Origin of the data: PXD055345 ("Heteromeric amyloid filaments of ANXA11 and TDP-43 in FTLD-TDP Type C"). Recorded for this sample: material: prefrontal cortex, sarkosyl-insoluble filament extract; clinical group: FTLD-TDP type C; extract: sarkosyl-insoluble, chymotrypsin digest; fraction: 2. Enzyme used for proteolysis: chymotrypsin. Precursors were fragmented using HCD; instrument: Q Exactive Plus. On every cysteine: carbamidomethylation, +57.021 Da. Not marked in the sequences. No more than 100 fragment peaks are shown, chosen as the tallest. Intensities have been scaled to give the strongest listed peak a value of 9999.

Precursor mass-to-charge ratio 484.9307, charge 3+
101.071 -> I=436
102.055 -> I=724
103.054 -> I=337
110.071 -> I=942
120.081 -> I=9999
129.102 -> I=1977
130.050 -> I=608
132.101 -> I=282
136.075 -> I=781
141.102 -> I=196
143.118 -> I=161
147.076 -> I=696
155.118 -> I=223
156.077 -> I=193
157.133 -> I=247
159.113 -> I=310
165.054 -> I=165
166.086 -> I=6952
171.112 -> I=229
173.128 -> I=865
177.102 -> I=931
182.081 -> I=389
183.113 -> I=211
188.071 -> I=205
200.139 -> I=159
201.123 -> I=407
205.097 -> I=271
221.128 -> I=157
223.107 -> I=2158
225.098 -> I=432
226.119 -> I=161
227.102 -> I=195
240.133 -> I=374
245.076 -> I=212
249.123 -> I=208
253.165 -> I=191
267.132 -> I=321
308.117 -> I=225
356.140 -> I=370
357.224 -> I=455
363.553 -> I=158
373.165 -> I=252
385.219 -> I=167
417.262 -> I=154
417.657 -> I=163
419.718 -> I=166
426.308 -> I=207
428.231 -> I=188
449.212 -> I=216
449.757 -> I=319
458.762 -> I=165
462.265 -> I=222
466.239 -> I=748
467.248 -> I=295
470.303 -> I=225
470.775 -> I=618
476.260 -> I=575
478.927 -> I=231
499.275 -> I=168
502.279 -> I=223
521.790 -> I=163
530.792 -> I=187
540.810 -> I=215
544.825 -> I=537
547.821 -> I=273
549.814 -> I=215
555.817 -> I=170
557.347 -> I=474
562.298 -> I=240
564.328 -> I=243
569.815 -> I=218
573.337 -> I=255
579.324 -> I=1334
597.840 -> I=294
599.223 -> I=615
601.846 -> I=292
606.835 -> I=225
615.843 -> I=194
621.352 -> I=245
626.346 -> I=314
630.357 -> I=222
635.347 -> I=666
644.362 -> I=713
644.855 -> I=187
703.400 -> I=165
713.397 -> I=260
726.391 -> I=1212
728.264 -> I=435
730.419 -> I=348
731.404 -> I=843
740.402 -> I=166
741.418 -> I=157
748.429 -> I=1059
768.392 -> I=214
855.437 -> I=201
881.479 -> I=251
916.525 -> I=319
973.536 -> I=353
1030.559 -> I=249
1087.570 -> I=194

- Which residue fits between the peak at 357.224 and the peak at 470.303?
  The step is 113.079; leucine or isoleucine (L/I) has residue mass 113.084 and matches it.

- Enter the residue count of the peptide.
  15 residues in total.

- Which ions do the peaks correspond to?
  166.086 y1 +F
223.107 y2 +G
201.123 b2 +SL
357.224 b3 +R
470.303 b4 +I
731.404 b7 +SSS
916.525 b9 +KG
458.762 b9²⁺
502.279 b10²⁺ +S
615.843 b13²⁺ +LGG
205.097 y2-H2O
183.113 b2-H2O
713.397 b7-H2O
449.757 b9-H2O²⁺
549.814 b11-H2O²⁺
606.835 b13-H2O²⁺
635.347 b14-H2O²⁺
173.128 a2
478.927 parent-H2O³⁺
143.118 int LG-CO
171.112 int LG
120.081 immonium F

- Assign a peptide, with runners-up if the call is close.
  SLRISSSKGSLGGGF [confident]